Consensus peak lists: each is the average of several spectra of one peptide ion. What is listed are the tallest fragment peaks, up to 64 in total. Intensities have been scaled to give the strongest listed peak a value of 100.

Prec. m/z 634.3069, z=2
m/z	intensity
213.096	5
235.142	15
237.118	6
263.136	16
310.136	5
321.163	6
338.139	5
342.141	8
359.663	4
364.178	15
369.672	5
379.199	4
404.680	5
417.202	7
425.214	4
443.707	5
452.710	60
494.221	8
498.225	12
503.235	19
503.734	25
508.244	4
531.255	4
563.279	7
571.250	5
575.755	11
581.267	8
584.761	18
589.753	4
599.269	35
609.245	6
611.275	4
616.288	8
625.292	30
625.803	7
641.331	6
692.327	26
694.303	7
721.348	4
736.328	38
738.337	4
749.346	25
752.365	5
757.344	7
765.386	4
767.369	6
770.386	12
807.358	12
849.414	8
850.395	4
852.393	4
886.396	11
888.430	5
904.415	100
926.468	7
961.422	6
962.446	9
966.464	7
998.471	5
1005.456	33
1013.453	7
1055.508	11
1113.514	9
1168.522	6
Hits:
  VYTPAHTGVEGH | secure
Modified residues: none
Intensity explained: 66%
Bond coverage: 9 of 11
Order not fixed by the main ion series: G8-V9, G11-H12
Labelled peaks:
ion	m/z
y2	213.096
a2	235.142
b2	263.136
y3	342.141
y7-H2O++	359.663
b3	364.178
y9-H2O++	443.707
y9++	452.710
y10-H2O++	494.221
y5	498.225
y10++	503.235
internal PAHTGV	563.279
y11-H2O++	575.755
y6-H2O	581.267
y11++	584.761
y6	599.269
precursor-H2O++	625.292
precursor-NH3++	625.803
y7	736.328
b7-H2O	752.365
b7	770.386
y8	807.358
y9-H2O	886.396
y9	904.415
b9	926.468
y10	1005.456
b10	1055.508
y11	1168.522

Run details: The sample under study is from Zea mays. Note that fragmentation was by CID.